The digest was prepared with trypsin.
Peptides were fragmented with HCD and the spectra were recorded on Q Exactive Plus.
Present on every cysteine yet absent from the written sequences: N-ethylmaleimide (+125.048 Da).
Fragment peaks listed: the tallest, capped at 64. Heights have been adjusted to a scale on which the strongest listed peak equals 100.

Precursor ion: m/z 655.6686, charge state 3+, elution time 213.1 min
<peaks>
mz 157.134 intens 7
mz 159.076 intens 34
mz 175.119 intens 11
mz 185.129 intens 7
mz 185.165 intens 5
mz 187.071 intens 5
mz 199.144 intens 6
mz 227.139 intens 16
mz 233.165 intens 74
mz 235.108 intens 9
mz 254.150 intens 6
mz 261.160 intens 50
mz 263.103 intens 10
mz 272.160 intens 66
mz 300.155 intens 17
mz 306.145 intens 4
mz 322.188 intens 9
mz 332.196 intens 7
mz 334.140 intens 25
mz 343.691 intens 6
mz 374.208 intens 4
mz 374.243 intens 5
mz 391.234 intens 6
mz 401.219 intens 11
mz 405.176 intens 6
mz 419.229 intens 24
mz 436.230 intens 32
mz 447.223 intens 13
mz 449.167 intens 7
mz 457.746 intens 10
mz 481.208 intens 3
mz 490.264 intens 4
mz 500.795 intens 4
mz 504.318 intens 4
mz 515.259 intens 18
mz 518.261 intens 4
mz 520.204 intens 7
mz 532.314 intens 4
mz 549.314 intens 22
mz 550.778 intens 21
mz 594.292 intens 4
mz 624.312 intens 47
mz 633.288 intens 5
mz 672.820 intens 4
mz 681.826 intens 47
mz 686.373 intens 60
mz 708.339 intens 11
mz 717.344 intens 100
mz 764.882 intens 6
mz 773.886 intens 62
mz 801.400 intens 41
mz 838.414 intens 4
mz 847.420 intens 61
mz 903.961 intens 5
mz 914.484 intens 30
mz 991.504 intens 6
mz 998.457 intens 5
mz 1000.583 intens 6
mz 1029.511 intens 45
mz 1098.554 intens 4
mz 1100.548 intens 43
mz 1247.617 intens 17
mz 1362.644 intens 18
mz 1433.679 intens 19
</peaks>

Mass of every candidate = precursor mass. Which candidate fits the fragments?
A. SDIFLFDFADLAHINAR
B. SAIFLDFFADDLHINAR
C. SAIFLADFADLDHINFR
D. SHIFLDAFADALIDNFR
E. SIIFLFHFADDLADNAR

Answer: C

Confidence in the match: 0.99
Assigned peaks: internal AI-CO = 157.134, b2 = 159.076, y1 = 175.119, internal AI = 185.129, internal AD = 187.071, internal IF-CO = 233.165, internal DF-CO = 235.108, b3-H2O = 254.150, internal IF = 261.160, internal DF = 263.103, b3 = 272.160, internal LAD = 300.155, y2 = 322.188, internal AIF = 332.196, internal ADF = 334.140, y5^2+ = 343.691, internal IFL = 374.243, a4 = 391.234, b4-H2O = 401.219, internal ADFA = 405.176, b4 = 419.229, y3 = 436.230, internal FLAD = 447.223, internal DFAD = 449.167, y7^2+ = 457.746, internal DLDH = 481.208, a5 = 504.318, y8^2+ = 515.259, b5 = 532.314, y4 = 549.314, y9^2+ = 550.778, y10^2+ = 624.312, y11-H2O^2+ = 672.820, y11^2+ = 681.826, y5 = 686.373, y12-H2O^2+ = 708.339, y12^2+ = 717.344, y13-H2O^2+ = 764.882, y13^2+ = 773.886, y6 = 801.400, y14-H2O^2+ = 838.414, y14^2+ = 847.420, y15^2+ = 903.961, y7 = 914.484, y8 = 1029.511, y9 = 1100.548, y10 = 1247.617, y11 = 1362.644, y12 = 1433.679